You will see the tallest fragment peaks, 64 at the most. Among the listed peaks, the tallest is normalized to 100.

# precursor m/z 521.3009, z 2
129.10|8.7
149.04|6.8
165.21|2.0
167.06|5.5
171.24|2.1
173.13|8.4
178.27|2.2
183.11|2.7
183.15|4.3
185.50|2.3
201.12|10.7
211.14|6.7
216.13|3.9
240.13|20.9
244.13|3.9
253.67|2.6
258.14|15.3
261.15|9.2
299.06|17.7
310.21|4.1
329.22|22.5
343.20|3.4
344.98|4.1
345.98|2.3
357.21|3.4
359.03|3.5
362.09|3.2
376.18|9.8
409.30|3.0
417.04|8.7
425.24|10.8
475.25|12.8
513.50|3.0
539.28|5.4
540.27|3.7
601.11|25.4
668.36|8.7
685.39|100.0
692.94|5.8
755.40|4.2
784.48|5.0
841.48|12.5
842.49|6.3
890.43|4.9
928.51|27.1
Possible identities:
  ISGVPIVDNK	99%
PTMs: none
Formula: C46H80N12O15
Monoisotopic mass: 1040.5866 Da
Precursor mass error: +0.6 ppm
Bond coverage: 7 of 9
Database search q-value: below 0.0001
Protein: Inosine-5'-monophosphate dehydrogenase (guaB, P65169)
Residues: 120-129
Organism: Staphylococcus aureus
Observed mass: 1040.587 Da
Residues whose order the peaks leave open: P5-I6, N9-K10
Peak labels: 685.39 y(6) | 928.51 y(9) | 329.22 a(4) | 240.13 b(3)-H2O | 258.14 b(3) | 475.25 y(4) | 841.48 y(8) | 425.24 internal PIVD | 201.12 b(2) | 376.18 y(3) | 261.15 y(2) | 668.36 y(6)-NH3 | 129.10 y(1)-H2O | 173.13 a(2) | 211.14 internal PI | 539.28 internal PIVDN | 183.15 internal PI-CO | 310.21 internal VPI | 244.13 y(2)-NH3 | 343.20 y(6)^2 | 357.21 b(4) | 183.11 b(2)-H2O

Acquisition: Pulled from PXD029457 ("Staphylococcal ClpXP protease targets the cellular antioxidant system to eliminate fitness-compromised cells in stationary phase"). Source species: Staphylococcus aureus. Digestion was done with trypsin. Recorded on Orbitrap Fusion Lumos.